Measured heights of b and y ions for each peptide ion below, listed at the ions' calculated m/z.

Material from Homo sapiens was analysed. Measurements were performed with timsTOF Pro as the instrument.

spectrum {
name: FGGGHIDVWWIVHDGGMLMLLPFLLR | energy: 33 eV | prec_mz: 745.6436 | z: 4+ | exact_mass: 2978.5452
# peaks
* 323.208   70 = y5++
* 548.355   531 = y4
* 578.272   819 = b10++
* 645.408   780 = y5
* 684.310   265 = b7
* 752.878   523 = b13++
* 758.492   476 = y6
* 783.378   617 = b8
* 810.391   999 = b14++
* 867.413   640 = b16++
* 871.576   546 = y7
* 932.933   578 = b17++
* 989.475   944 = b18++
* 1054.995   632 = b19++
* 1111.537   507 = b20++
}

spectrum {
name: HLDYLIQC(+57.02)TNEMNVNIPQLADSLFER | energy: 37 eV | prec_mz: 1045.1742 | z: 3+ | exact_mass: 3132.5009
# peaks
* 644.848   687 = y11++
* 651.346   412 = y5
* 694.319   990 = b11++
* 755.409   752 = b6
* 923.417   898 = b15++
* 979.959   999 = b16++
* 1175.605   578 = y10
}

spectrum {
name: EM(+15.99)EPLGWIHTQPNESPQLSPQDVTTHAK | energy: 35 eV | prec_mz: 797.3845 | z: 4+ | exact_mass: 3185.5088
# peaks
* 277.085   640 = b2
* 355.209   826 = y3
* 406.128   999 = b3
* 456.257   58 = y4
* 498.759   871 = y9++
* 503.181   596 = b4
* 542.275   672 = y10++
* 555.258   653 = b9++
* 557.304   563 = y5
* 605.782   199 = b10++
* 616.265   659 = b5
* 656.373   538 = y6
* 669.811   679 = b11++
* 711.373   391 = y13++
* 771.400   512 = y7
* 819.410   557 = y15++
* 839.880   474 = b14++
* 859.365   448 = b7
* 883.396   500 = b15++
* 899.458   864 = y8
* 924.958   864 = y17++
* 995.952   704 = b17++
* 996.511   340 = y9
* 1052.494   403 = b18++
* 1083.543   288 = y10
* 1096.010   320 = b19++
* 1196.627   154 = y11
* 1342.675   448 = y24++
* 1421.738   455 = y13
}